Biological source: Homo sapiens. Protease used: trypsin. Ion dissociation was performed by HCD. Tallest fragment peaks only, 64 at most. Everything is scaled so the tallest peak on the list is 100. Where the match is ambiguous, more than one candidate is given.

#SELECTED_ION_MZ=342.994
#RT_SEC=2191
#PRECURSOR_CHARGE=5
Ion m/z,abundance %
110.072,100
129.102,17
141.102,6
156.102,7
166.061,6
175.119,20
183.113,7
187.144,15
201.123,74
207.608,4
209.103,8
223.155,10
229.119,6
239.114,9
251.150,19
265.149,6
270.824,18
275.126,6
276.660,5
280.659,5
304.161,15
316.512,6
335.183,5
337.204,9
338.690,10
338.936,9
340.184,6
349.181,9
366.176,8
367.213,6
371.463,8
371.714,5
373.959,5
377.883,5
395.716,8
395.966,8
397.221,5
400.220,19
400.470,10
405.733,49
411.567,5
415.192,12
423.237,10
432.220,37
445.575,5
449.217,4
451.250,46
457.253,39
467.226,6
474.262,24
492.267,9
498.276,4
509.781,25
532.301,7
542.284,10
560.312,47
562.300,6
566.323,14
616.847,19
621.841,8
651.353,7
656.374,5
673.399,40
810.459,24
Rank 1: LDIHTLAHHLKQER
Match probability: 99%
Theoretical neutral mass: 1709.9325 Da
Species: Homo sapiens
Order not shown by the fragments: L1-D2
Ion assignments: 175.12 is y1; 304.16 is y2; 432.22 is y3; 560.31 is y4; 280.66 is y4++; 673.40 is y5; 337.20 is y5++; 810.46 is y6; 405.73 is y6++; 270.82 is y6+++; 474.26 is y7++; 316.51 is y7+++; 509.78 is y8++; 566.32 is y9++; 377.88 is y9+++; 616.85 is y10++; 411.57 is y10+++; 457.25 is y11+++; 229.12 is b2; 451.25 is b8++; 415.19 is y3-NH3; 207.61 is y3-H2O++; 656.37 is y5-NH3; 397.22 is y6-NH3++; 562.30 is b5-H2O; 201.12 is a2; 209.10 is internal AH; 223.16 is internal IH-CO; 239.11 is internal HT; 251.15 is internal IH; 275.13 is internal HH; 366.18 is internal DIH; 423.24 is internal HTLA; 467.23 is internal DIHT; 110.07 is immonium H